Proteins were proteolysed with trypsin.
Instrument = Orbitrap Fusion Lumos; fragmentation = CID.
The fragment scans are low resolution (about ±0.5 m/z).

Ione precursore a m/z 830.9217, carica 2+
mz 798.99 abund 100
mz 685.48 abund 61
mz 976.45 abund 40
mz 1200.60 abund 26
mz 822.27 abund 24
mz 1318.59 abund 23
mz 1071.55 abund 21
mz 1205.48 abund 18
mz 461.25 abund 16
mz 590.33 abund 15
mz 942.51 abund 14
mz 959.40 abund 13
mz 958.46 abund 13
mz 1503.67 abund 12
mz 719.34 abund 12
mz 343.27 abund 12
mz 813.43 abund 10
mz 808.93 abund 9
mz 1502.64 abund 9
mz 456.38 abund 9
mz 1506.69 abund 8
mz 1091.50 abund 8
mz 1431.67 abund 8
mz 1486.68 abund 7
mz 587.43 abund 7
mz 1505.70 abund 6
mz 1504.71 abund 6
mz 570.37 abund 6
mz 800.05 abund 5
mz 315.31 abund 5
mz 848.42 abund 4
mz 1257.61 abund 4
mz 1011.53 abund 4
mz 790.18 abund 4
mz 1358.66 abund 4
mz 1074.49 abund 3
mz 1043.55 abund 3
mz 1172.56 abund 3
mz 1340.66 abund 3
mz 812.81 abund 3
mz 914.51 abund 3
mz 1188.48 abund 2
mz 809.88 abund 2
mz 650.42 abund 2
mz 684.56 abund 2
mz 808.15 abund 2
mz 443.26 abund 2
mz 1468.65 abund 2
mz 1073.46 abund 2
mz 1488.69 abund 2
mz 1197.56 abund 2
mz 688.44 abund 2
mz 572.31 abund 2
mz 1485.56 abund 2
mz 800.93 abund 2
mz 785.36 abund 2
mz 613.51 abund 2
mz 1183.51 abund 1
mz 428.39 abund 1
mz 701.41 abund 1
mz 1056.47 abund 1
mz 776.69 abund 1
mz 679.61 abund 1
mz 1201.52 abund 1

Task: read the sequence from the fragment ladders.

Precursor m/z = 830.9217, charge = 2+, neutral mass = 1659.829 Da.

y series read C-terminus first; origin at water plus a proton (19.018):
y(n) 461.25: +442.23 = a gap of unknown composition
y(n) 590.33: +129.08 = E
y(n) 719.34: +129.01 = E
y(n) 848.42: +129.08 = E
y(n) 976.45: +128.03 = Q
y(n) 1091.50: +115.05 = D
y(n) 1205.48: +113.98 = N
y(n) 1318.59: +113.11 = L/I
Interval from the last y ion to the full peptide (MH+): 342.25 = L/I with the terminal +229.16

From a start of one proton (1.007), the b ions read from the N-terminal end:
b1 343.27: +342.26 = L/I with the terminal +229.16
b2 456.38: +113.11 = L/I
b3 570.37: +113.99 = N
b4 685.48: +115.11 = D
b5 813.43: +127.95 = Q
b6 942.51: +129.08 = E
b7 1071.55: +129.04 = E
b8 1200.60: +129.05 = E
b9 1257.61: +57.01 = G
b10 1358.66: +101.05 = T
b11 1486.68: +128.02 = Q
Step from the final b ion to the whole peptide (MH+ - H2O): 156.15 = R

The spectrum is assigned to [TMT6plex]-LLNDQEEEGTQR, calculated mass 1659.827 Da. Telling L from I takes more than these masses.

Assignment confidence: firm, 99%
Peak identities: 315.31 a1, 343.27 b1, 428.39 a2, 456.38 b2, 461.25 y4, 570.37 b3, 590.33 y5, 685.48 b4, 719.34 y6, 813.43 b5, 848.42 y7, 914.51 a6, 942.51 b6, 958.46 y8-H2O, 959.40 y8-NH3, 976.45 y8, 1043.55 a7, 1071.55 b7, 1073.46 y9-H2O, 1074.49 y9-NH3, 1091.50 y9, 1172.56 a8, 1188.48 y10-NH3, 1200.60 b8, 1201.52 b8 iso1, 1205.48 y10, 1257.61 b9, 1318.59 y11, 1340.66 b10-H2O, 1358.66 b10, 1486.68 b11